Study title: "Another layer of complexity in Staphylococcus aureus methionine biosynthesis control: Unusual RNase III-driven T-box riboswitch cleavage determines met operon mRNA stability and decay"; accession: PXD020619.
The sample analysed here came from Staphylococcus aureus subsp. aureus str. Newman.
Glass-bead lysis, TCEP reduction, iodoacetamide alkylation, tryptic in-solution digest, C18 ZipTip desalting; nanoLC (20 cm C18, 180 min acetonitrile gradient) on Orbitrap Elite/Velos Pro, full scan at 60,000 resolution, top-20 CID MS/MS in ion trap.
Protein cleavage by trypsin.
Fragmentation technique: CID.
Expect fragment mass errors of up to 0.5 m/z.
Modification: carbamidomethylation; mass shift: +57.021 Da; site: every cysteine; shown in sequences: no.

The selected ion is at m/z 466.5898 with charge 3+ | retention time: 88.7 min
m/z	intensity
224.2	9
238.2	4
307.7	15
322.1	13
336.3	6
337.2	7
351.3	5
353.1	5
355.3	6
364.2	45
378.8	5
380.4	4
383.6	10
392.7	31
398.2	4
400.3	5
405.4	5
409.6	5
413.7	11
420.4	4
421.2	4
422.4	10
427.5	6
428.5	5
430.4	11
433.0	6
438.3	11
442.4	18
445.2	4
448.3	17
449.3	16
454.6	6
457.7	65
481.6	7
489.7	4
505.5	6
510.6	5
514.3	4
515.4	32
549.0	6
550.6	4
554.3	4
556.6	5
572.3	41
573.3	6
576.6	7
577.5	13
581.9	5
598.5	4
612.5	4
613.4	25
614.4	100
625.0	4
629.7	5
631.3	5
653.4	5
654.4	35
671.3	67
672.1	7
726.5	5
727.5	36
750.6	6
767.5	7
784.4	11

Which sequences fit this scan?
TANIGDVIVCTVK[Label:13C(6)15N(2)] [very high]

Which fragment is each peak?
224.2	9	none
238.2	4	none
307.7	15	y5²⁺
322.1	13	none
336.3	6	none
337.2	7	none
351.3	5	none
353.1	5	none
355.3	6	none
364.2	45	y6²⁺
378.8	5	none
380.4	4	none
383.6	10	none
392.7	31	b8²⁺
398.2	4	none
400.3	5	b4
405.4	5	none
409.6	5	none
413.7	11	y7²⁺
420.4	4	none
421.2	4	none
422.4	10	none
427.5	6	none
428.5	5	none
430.4	11	none
433.0	6	none
438.3	11	none
442.4	18	b9²⁺
445.2	4	none
448.3	17	none
449.3	16	none
454.6	6	none
457.7	65	none
481.6	7	none
489.7	4	none
505.5	6	none
510.6	5	none
514.3	4	none
515.4	32	y4
549.0	6	none
550.6	4	none
554.3	4	none
556.6	5	none
572.3	41	b6
573.3	6	b6 isotope
576.6	7	none
577.5	13	none
581.9	5	none
598.5	4	none
612.5	4	none
613.4	25	y11²⁺ or b12-H2O²⁺
614.4	100	y5
625.0	4	none
629.7	5	none
631.3	5	none
653.4	5	none
654.4	35	none
671.3	67	b7
672.1	7	none
726.5	5	none
727.5	36	y6
750.6	6	none
767.5	7	none
784.4	11	b8